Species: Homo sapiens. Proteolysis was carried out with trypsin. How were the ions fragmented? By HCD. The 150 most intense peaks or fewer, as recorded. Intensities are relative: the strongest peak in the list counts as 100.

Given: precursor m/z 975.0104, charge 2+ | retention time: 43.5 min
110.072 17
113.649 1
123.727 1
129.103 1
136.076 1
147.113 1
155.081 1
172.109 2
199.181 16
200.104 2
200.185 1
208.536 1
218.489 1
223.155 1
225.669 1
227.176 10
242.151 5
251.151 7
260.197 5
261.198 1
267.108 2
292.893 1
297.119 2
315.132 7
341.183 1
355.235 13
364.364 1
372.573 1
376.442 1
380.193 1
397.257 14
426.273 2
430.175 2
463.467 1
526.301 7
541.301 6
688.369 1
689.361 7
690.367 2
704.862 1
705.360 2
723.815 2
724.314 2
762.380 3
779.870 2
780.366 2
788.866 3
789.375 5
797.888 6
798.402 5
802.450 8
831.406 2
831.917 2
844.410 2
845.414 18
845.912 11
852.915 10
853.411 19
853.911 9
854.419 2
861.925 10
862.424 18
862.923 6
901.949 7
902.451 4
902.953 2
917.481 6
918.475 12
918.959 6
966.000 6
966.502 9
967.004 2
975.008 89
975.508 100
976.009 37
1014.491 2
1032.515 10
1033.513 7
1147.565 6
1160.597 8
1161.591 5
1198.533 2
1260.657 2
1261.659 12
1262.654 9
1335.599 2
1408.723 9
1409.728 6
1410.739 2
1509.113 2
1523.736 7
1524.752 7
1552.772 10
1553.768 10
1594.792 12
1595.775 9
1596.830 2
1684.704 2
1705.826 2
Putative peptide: IIQADFTKDDIYEHIK (99%)
Modified residues: none; Chemical formula: C89H137N21O28; Monoisotopic mass: 1947.9942 Da; Precursor mass error: +6.2 ppm; Intensity explained: 92%; Backbone bonds with an ion: 15 of 15; Protein's organism: Homo sapiens
Matched peaks: [(147.113, "y1"), (260.197, "y2"), (397.257, "y3"), (526.301, "y4"), (689.361, "y5"), (802.450, "y6"), (917.481, "y7"), (1032.515, "y8"), (1160.597, "y9"), (1261.659, "y10"), (1408.723, "y11"), (704.862, "y11^2"), (1523.736, "y12"), (762.380, "y12^2"), (1594.792, "y13"), (797.888, "y13^2"), (861.925, "y14^2"), (918.475, "y15^2"), (227.176, "b2"), (355.235, "b3"), (426.273, "b4"), (541.301, "b5"), (688.369, "b6"), (1147.565, "b10"), (1260.657, "b11"), (1552.772, "b13"), (845.414, "b14^2"), (901.949, "b15^2"), (129.103, "y1-H2O"), (1014.491, "y8-H2O"), (789.375, "y13-NH3^2"), (1705.826, "y14-NH3"), (852.915, "y14-H2O^2"), (853.411, "y14-NH3^2"), (199.181, "a2"), (966.000, "p-H2O^2"), (966.502, "p-NH3^2"), (975.008, "p^2"), (172.109, "int QA-CO"), (200.104, "int QA"), (223.155, "int HI-CO"), (242.151, "int IQ"), (251.151, "int HI"), (267.108, "int EH"), (315.132, "int QAD"), (380.193, "int EHI"), (430.175, "int YEH"), (110.072, "immonium H"), (136.076, "immonium Y"), (200.185, "a2 isotope"), (261.198, "y2 isotope"), (690.367, "y5 isotope"), (705.360, "y11^2 isotope"), (845.912, "b14^2 isotope"), (853.911, "y14-NH3^2 isotope"), (854.419, "y14-NH3^2 2nd isotope"), (862.424, "y14^2 isotope"), (862.923, "y14^2 2nd isotope"), (902.451, "b15^2 isotope"), (902.953, "b15^2 2nd isotope"), (967.004, "p-NH3^2 isotope"), (975.508, "p^2 isotope"), (976.009, "p^2 2nd isotope"), (1033.513, "y8 isotope"), (1161.591, "y9 isotope"), (1262.654, "y10 isotope"), (1409.728, "y11 isotope"), (1410.739, "y11 2nd isotope"), (1524.752, "y12 isotope"), (1553.768, "b13 isotope")]